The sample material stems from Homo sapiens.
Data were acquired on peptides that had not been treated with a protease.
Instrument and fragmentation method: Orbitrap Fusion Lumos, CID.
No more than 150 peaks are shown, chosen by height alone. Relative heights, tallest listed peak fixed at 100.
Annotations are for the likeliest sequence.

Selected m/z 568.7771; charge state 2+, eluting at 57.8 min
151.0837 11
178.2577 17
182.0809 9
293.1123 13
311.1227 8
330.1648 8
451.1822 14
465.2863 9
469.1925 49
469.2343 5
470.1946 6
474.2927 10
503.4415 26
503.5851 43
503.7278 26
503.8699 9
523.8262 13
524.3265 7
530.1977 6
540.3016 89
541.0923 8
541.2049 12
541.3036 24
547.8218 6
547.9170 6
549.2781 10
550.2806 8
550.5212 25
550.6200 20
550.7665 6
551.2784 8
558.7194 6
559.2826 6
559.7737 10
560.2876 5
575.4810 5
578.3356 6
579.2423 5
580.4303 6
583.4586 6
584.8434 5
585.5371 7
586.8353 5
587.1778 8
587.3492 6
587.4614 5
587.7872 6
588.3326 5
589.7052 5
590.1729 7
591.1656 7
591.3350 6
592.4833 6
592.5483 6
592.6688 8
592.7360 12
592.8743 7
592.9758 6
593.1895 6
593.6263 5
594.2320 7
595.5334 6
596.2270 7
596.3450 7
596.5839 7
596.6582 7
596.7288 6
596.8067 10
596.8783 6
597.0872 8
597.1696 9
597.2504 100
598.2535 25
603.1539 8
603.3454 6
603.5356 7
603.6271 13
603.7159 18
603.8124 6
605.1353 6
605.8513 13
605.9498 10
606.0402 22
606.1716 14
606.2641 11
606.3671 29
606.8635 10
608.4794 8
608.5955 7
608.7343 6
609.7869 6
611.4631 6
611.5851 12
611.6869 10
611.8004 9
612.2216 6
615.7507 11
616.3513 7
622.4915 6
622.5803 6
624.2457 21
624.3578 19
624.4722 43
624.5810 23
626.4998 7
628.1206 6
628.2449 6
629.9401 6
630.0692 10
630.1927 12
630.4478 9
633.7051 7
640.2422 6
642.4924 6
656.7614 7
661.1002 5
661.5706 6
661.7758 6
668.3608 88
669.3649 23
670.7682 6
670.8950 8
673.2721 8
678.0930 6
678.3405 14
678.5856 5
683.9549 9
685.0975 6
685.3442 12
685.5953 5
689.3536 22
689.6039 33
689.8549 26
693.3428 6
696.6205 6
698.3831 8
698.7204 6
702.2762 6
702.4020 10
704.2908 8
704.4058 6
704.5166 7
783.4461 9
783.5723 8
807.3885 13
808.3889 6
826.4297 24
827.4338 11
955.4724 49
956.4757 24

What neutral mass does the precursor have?
The neutral mass is 1135.540 Da, from (m/z − 1.00728) × 2.

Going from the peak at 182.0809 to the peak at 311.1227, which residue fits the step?
Measured gap 129.0418 versus residue mass 129.0426: a match to glutamate (E).

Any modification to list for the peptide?
No modifications to list.

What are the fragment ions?
mz,ion
182.0809,y1
311.1227,y2
469.1925,y4
597.2504,y5
807.3885,y7
330.1648,b3
540.3016,b5
668.3608,b6
826.4297,b8
955.4724,b9
293.1123,y2-H2O
451.1822,y4-H2O
579.2423,y5-H2O
559.7737,prec-H2O++
470.1946,y4 isotope
541.3036,b5 isotope
598.2535,y5 isotope
669.3649,b6 isotope
808.3889,y7 isotope
827.4338,b8 isotope
956.4757,b9 isotope

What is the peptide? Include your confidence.
LTDPIQGTEY
Confidence in the match: very strong, 99%

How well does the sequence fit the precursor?
The expected m/z is 568.7771, making the error -0.1 ppm.